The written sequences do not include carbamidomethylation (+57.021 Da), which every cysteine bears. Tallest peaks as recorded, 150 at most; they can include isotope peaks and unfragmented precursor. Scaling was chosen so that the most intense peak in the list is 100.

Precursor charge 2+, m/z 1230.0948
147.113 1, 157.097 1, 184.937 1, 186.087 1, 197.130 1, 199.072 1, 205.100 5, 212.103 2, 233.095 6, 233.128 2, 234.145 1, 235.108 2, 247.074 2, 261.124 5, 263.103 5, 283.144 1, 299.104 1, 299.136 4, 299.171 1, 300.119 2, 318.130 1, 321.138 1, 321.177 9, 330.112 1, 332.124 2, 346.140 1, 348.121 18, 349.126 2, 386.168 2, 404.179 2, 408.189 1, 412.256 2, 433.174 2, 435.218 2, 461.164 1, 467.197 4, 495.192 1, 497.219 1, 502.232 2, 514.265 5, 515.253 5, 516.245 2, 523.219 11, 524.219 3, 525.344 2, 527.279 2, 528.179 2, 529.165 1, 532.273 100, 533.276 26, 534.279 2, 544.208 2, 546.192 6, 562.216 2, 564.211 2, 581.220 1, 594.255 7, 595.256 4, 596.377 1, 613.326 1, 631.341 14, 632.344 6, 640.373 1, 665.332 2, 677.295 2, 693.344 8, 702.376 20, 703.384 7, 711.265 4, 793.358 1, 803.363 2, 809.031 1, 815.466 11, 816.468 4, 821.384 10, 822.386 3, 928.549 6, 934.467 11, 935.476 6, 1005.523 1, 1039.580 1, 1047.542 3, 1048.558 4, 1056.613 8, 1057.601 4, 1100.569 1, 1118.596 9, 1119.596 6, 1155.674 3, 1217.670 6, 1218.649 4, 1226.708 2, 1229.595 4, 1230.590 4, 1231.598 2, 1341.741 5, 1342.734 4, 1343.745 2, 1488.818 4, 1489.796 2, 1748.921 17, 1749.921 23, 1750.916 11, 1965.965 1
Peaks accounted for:
- 147.11: y1
- 197.13: int VP
- 205.10: a2
- 212.10: int PN
- 233.10: b2
- 233.13: int PY-28
- 234.15: y2
- 235.11: int FS
- 247.07: int MD
- 261.12: int PY
- 263.10: int DF
- 299.14: int PNS
- 299.17: int AVQ
- 321.18: y3
- 330.11: b3-18
- 348.12: b3
- 349.13: b3 13C
- 386.17: int PNSS
- 408.19: int PYF
- 412.26: int AVQL
- 435.22: y4
- 467.20: a4
- 495.19: b4
- 514.27: y5-18
- 515.25: y5-17
- 523.22: int PYFD
- 524.22: int PYFD 13C
- 532.27: y5
- 533.28: y5 13C
- 534.28: y5 13C2
- 564.21: b5-18
- 594.26: int PYFDA
- 595.26: int PYFDA 13C
- 613.33: y6-18
- 631.34: y6
- 632.34: y6 13C
- 702.38: y7
- 703.38: y7 13C
- 711.27: b6
- 815.47: y8
- 816.47: y8 13C
- 928.55: y9
- 1039.58: y10-17
- 1047.54: y19-18^2
- 1056.61: y10
- 1155.67: y11
- 1226.71: y12
- 1341.74: y13
- 1342.73: y13 13C
- 1343.75: y13 13C2
- 1488.82: y14
- 1748.92: y16
- 1749.92: y16 13C
- 1750.92: y16 13C2
What it could be:
1. TMDFSEPYFDAVQLIAVPNSSK, 99%
Chemical formula: C111H167N25O36S; Calculated monoisotopic mass: 2458.1726 Da; Intensity explained: 75%; Backbone bonds with an ion: 18 of 21; Protein: Glutamine transport system substrate-binding protein (glnH, Q6MPM3); Location: 113-134; Measured neutral mass: 2458.175 Da; Order taken from the database: T1-M2, S5-E6, P7-Y8

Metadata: Recorded for this sample: organism: Bdellovibrio bacteriovorus; material: cells; extract: whole cell extract; method: Q Exactive, HCD, 120 min gradient. Enzymatic digestion was performed using trypsin. MS2 fragmentation method: HCD.